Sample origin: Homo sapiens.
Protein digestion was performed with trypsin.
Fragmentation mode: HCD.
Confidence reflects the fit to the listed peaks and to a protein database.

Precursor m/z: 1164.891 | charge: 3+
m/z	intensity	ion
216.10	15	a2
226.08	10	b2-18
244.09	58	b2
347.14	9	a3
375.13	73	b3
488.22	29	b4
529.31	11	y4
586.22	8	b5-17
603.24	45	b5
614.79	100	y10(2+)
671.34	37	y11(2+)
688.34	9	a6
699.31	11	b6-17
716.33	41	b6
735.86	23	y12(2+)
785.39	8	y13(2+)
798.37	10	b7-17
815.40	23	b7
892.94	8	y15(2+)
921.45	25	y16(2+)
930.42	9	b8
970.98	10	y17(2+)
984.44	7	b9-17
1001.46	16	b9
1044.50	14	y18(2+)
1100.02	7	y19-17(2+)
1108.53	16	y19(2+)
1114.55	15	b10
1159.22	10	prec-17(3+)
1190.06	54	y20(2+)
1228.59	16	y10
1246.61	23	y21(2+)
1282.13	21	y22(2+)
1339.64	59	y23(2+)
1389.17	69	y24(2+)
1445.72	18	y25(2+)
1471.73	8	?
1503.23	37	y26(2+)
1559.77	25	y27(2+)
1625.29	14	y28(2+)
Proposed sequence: NEMLDIVDAIYQM(ox)VGNTVELPEEENTPEKR (0.99)
Molecular formula: C148H238N38O55S2
Backbone bonds with an ion: 19 of 29
From protein: Neuronal calcium sensor 1 (NCS1, P62166)
Organism: Homo sapiens